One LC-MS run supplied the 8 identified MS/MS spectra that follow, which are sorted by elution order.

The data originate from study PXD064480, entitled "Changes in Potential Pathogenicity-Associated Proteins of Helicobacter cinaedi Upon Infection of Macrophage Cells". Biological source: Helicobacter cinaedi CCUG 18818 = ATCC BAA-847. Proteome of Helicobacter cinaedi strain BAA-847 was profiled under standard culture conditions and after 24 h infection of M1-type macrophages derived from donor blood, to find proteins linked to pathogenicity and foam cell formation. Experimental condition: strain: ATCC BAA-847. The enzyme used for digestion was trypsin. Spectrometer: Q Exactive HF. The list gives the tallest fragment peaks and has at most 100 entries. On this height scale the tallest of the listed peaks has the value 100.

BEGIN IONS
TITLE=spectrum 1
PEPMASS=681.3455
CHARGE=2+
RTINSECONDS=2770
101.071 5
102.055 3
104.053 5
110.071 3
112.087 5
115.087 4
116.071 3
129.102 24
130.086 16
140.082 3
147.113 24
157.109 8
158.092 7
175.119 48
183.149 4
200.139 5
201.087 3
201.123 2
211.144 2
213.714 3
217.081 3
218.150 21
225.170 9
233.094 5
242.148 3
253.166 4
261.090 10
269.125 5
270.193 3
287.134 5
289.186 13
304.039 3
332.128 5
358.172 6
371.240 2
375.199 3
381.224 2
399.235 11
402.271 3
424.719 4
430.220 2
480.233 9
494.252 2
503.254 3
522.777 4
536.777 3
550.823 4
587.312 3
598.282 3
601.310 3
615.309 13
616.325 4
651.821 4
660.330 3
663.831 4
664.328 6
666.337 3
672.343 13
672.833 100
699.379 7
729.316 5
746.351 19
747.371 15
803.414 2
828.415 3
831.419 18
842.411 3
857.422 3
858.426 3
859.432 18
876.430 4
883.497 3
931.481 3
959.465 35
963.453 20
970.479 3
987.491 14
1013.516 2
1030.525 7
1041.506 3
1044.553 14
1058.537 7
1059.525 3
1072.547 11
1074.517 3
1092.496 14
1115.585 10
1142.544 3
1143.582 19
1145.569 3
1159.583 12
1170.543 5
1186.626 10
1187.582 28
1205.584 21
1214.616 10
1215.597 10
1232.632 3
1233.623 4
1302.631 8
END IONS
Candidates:
1) RLESEMIQAER [99%]
Ions assigned:
672.83	precursor-NH3^2+
175.12	y1
1187.58	b10
1205.58	y10
963.45	y8
746.35	b6
859.43	b7
987.49	b8
1092.50	y9
672.34	precursor-H2O^2+
615.31	b5
1159.58	a10
399.24	b3
157.11	y1-H2O
1058.54	b9
158.09	y1-NH3
358.17	y3-NH3
729.32	b6-NH3
104.05	imm. M
112.09	imm. R-NH3
101.07	imm. Q
287.13	y2-NH3
1170.54	b10-NH3
253.17	b2-NH3
876.43	y7
375.20	y3
598.28	b5-NH3
270.19	b2
842.41	b7-NH3
201.09	internal-AE
242.15	internal-IQ
102.06	imm. E
503.25	y4
1041.51	b9-NH3
587.31	a5
217.08	internal-ES
381.22	b3-H2O
494.25	b8^2+
371.24	a3
430.22	b7^2+
Another precursor seems to contribute: MEALRTEQIAAK/2 at m/z 680.87, with y1 147.11, y2 218.15, b2 261.09, y3 289.19, b3 332.13, y4 402.27, b5 601.31, b8 959.47, b9 1072.55, b10 1143.58, b11 1214.62

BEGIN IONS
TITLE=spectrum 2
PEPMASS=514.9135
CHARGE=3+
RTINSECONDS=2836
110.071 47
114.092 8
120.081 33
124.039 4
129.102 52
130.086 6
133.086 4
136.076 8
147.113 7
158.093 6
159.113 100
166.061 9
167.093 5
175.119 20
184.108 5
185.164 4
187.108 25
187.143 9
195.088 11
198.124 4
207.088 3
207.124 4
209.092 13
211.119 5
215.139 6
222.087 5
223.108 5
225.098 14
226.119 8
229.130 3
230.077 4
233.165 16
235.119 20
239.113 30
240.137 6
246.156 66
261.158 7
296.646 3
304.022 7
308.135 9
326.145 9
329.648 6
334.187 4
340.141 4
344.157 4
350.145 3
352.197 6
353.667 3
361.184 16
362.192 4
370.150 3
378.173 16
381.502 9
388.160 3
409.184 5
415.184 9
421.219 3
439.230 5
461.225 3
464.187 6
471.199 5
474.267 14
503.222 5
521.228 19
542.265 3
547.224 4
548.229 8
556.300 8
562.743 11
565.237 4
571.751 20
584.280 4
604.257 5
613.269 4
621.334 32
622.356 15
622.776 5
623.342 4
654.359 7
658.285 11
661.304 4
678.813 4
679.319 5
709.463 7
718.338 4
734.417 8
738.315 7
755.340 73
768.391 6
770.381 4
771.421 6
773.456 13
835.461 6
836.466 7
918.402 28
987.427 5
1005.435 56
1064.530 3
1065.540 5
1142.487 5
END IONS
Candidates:
1) SVITHSYPHC[+57.0215]WR [99%]
Ions assigned:
159.11	a2
755.34	y5
1005.44	y7
110.07	imm. H
239.11	internal-TH
918.40	y6
187.11	b2
571.75	y8^2+
175.12	y1
235.12	internal-PH
521.23	y3
378.17	y5^2+
225.10	internal-HS
562.74	y8-H2O^2+
658.29	y4
308.14	internal-THS-H2O
326.15	internal-THS
187.14	internal-IT-CO
415.18	y9^3+
136.08	imm. Y
738.32	y5-NH3
329.65	y4^2+
158.09	y1-NH3
215.14	internal-IT
352.20	internal-ITH
987.43	y7-H2O
679.32	y10^2+ 13C
503.22	y7^2+
1142.49	y8
211.12	internal-TH-CO
439.23	internal-ITHS
207.12	internal-PH-CO
334.19	internal-ITH-H2O
678.81	y10^2+
613.27	y9-H2O^2+
770.38	b7-H2O
388.16	internal-HSY
370.15	internal-HSY-H2O
207.09	internal-HS-H2O

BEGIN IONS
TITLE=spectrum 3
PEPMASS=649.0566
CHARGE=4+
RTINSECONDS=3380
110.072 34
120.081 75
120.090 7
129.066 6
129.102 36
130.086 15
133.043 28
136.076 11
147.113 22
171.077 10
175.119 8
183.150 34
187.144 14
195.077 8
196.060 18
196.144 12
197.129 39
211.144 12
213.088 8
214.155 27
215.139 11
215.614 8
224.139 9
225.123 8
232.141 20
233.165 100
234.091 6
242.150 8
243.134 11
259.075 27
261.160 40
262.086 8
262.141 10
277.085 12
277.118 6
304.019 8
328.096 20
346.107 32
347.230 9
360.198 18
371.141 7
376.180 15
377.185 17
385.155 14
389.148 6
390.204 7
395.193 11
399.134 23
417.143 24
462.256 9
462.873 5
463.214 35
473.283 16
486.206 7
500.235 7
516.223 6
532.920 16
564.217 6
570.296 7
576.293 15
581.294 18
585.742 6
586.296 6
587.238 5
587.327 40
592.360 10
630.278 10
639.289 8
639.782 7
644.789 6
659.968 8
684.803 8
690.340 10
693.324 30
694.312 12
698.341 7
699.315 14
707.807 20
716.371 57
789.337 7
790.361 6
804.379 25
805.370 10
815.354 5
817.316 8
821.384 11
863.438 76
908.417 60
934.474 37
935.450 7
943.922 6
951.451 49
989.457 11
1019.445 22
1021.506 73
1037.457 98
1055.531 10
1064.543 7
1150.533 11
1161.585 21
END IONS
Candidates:
1) QLC[+57.0215]TIGC[+57.0215]HTHSHPIFNNLSNDK [99%]
Ions assigned:
120.08	imm. F
951.45	y8
129.10	y1-H2O
463.21	y4
110.07	imm. H
133.04	imm. C(cam)
214.16	a2
804.38	y7
147.11	y1
1161.59	y10
707.81	b12-H2O^2+
581.29	y10^2+
130.09	y1-NH3
376.18	y3
576.29	y5
385.16	b3-NH3
989.46	y17^2+
690.34	y6
262.14	y2
224.14	b2-H2O
659.97	y17^3+
639.29	b11-H2O^2+
242.15	b2
225.12	b2-NH3
1064.54	y9
639.78	b11-NH3^2+
486.21	b4-NH3
644.79	precursor-NH3^4+
943.92	b16-NH3^2+
586.30	internal-PIFNN
815.35	b7-H2O
Another precursor seems to contribute: FLESQC[+57.0215]ADSIK/2 at m/z 649.31, with b2 261.16, y3 347.23, b3 390.20, y4 462.26, y6 693.32, y7 821.38, y8 908.42, y9 1037.46, y10 1150.53

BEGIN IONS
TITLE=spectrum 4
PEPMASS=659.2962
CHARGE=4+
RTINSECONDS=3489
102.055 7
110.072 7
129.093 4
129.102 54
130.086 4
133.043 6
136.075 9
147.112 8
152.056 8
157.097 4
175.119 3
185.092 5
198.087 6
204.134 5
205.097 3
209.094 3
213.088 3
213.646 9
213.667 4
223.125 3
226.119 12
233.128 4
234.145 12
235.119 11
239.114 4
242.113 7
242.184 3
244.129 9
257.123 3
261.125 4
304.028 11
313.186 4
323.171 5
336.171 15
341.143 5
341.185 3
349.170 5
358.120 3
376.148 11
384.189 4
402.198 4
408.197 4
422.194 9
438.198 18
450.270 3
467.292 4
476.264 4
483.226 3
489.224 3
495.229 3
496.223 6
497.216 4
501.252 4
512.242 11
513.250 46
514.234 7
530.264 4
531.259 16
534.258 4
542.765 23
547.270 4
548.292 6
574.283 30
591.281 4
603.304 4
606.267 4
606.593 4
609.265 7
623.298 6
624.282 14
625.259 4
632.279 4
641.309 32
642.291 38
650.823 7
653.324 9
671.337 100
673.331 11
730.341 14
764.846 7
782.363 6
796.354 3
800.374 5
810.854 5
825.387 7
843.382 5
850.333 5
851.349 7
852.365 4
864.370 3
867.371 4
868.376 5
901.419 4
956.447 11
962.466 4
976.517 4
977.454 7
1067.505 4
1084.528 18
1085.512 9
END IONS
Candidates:
1) KMGYEPHLQPYDC[+57.0215]NTEPPQDSK [99%]
Ions assigned:
671.34	y6
129.10	y1-H2O
574.28	y5
542.77	b9^2+
438.20	internal-PPQD
1084.53	b9
336.17	y6^2+
730.34	b12^2+
234.15	y2
376.15	internal-PYD
956.45	b8
653.32	y6-H2O
422.19	b7^2+
136.08	imm. Y
147.11	y1
825.39	b7-H2O
110.07	imm. H
609.27	b5
102.06	imm. E
133.04	imm. C(cam)
782.36	y7-H2O
323.17	internal-PPQ
349.17	y3
341.14	internal-PQD
843.38	b7
800.37	y7
476.26	internal-PHLQ
867.37	b14^2+
1067.51	b9-NH3
130.09	y1-NH3
901.42	y8
534.26	b9-NH3^2+
591.28	b10^2+
239.11	y4^2+

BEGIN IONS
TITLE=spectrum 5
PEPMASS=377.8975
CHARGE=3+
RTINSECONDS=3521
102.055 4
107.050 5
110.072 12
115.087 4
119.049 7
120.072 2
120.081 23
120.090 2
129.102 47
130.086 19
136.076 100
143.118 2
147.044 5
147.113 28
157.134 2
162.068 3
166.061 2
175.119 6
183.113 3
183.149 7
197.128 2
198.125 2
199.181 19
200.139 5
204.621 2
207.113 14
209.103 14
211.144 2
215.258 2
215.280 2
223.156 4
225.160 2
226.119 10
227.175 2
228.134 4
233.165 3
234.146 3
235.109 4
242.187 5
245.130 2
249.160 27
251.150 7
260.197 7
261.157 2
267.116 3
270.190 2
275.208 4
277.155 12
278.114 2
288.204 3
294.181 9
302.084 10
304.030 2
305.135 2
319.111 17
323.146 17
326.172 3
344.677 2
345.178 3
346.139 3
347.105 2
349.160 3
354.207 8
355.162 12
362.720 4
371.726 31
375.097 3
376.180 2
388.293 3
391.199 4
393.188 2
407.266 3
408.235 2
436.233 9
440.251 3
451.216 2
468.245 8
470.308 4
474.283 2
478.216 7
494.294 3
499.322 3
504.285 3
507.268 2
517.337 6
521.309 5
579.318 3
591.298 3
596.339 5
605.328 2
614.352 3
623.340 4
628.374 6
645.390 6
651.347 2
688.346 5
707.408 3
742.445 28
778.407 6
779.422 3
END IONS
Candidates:
1) YLIPQELKK [99%]
Ions assigned:
136.08	imm. Y
129.10	y1-H2O
371.73	y6^2+
147.11	y1
742.45	y6
249.16	a2
130.09	y1-NH3
277.16	b2
355.16	internal-PQE
468.25	internal-IPQE
517.34	y4
645.39	y5
596.34	internal-PQELK
102.06	imm. E
362.72	y6-H2O^2+
275.21	y2
388.29	y3
499.32	y4-H2O
Another precursor seems to contribute: AHNLAESFIK/3 at m/z 377.21, with b2 209.10, y2 260.20, b3 323.15, y3 407.27, b4 436.23, y4 494.29, b5 507.27, y5 623.34

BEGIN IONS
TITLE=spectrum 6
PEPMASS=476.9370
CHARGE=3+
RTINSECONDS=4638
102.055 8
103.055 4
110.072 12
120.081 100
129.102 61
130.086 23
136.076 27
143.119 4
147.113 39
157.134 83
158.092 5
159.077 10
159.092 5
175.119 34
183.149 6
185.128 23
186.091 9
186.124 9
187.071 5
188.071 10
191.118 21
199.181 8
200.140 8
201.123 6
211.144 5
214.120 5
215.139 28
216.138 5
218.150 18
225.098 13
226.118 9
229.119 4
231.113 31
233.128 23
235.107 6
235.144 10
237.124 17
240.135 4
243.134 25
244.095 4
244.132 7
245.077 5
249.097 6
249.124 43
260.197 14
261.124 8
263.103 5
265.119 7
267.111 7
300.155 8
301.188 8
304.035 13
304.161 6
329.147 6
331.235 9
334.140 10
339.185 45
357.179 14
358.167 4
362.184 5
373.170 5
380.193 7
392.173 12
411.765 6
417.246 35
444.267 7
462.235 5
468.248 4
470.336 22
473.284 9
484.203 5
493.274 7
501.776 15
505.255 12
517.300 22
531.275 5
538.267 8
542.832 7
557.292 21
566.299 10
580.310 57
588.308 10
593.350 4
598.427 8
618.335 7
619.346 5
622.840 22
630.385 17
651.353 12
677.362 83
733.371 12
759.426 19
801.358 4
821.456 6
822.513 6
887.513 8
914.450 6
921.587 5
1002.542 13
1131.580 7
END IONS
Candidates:
1) ALLEDKELGELAK [99%]
Ions assigned:
157.13	a2
129.10	y1-H2O
147.11	y1
185.13	b2
130.09	y1-NH3
517.30	y5
622.84	y11^2+
557.29	y10-H2O^2+
759.43	y7
218.15	y2
630.39	y6
501.78	y9^2+
1002.54	y9
566.30	y10^2+
331.24	y3
300.16	internal-ELG
200.14	y2-H2O
102.06	imm. E
887.51	y8
1131.58	y10
444.27	y8^2+
201.12	y2-NH3
373.17	internal-EDK

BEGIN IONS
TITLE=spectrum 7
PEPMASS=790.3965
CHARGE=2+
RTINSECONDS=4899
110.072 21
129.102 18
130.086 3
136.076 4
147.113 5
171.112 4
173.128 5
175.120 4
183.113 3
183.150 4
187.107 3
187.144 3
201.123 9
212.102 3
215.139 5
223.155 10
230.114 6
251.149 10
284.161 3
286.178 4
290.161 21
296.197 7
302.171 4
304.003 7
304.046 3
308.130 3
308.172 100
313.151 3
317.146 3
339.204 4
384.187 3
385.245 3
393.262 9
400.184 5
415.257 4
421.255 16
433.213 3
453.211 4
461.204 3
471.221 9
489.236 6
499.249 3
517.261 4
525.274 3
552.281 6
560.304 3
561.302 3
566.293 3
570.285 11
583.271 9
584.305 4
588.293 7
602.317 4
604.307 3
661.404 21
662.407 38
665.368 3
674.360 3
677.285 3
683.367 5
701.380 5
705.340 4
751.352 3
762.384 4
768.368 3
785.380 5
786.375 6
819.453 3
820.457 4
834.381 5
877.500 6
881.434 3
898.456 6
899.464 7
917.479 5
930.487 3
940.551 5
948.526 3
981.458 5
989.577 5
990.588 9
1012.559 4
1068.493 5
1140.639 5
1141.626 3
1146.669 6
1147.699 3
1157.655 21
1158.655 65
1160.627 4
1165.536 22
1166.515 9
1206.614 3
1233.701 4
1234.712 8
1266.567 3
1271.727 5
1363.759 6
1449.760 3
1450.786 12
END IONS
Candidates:
1) ISITPSFETDNVEK [90%]
Ions assigned:
1165.54	y10
129.10	y1-H2O
583.27	y10^2+
201.12	b2
296.20	b3-H2O
147.11	y1
834.38	y7
1068.49	y9
173.13	a2
981.46	y8
705.34	y6
415.26	b4
1266.57	y11
130.09	y1-NH3
183.11	b2-H2O

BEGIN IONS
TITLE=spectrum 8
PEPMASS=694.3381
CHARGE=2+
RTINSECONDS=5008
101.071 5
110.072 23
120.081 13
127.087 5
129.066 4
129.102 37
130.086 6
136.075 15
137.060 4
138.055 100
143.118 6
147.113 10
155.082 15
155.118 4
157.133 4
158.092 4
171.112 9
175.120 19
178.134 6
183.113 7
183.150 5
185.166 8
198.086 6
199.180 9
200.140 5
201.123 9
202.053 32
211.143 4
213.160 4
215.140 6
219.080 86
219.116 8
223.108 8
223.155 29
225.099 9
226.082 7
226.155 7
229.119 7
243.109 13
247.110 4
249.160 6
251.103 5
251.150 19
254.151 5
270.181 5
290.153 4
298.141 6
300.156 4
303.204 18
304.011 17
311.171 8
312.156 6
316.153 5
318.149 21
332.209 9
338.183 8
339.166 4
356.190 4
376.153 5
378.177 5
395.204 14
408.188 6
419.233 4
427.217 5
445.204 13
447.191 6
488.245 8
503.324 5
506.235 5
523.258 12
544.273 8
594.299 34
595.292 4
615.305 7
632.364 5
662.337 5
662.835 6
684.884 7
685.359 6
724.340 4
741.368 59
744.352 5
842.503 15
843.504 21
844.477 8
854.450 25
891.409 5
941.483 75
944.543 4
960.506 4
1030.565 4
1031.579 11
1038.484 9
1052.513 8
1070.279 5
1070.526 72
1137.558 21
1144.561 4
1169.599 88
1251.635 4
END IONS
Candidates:
1) AM[+15.9949]VESLFAQGYR [99%]
Ions assigned:
1169.60	y10
219.08	b2
941.48	y8
1070.53	y9
741.37	y6
594.30	y5
854.45	y7
318.15	b3
175.12	y1
136.08	imm. Y
155.08	b2-CH4SO
395.20	y3
120.08	imm. F
523.26	y4
201.12	internal-SL
338.18	y2
219.12	internal-M[+15.9949]V-CO
1052.51	y9-H2O
229.12	internal-VE
183.11	internal-SL-H2O
298.14	internal-VES-H2O
447.19	b4
662.84	precursor-CH4SO^2+ 13C
254.15	b3-CH4SO
506.24	y4-NH3
378.18	y3-NH3
662.34	precursor-CH4SO^2+
316.15	internal-VES
376.15	internal-M[+15.9949]VE
101.07	imm. Q
290.15	a3
158.09	y1-NH3
247.11	internal-M[+15.9949]V
724.34	y6-NH3